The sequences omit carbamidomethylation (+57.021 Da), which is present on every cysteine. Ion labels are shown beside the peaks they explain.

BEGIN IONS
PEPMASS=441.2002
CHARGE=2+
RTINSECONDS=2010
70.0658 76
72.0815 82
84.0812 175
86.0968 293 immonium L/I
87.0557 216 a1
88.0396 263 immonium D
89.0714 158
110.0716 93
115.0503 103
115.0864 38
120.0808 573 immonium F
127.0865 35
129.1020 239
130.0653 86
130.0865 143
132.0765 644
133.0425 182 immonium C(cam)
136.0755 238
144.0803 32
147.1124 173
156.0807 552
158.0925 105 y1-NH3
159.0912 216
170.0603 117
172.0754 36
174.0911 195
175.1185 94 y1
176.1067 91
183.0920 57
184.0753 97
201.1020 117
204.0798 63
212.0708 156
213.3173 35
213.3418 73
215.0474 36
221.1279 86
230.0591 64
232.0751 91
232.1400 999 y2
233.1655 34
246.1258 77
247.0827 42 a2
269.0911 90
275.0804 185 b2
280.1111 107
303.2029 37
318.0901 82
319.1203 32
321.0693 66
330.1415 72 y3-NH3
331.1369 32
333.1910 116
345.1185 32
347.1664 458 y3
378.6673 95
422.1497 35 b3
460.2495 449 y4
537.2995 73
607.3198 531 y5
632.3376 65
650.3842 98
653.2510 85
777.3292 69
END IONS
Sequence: NCFIDGR
Reliability: confident
PTMs: only the fixed ones | Molecular formula: C36H56N12O12S | Monoisotopic mass: 880.3861 Da | Measured neutral mass: 880.386 Da | Stretches of unproven order: N1-C2

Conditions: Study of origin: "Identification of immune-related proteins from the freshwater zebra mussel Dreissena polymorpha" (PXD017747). Organism: Dreissena polymorpha. The protein sample was treated with trypsin for digestion. Recorded on Q Exactive HF.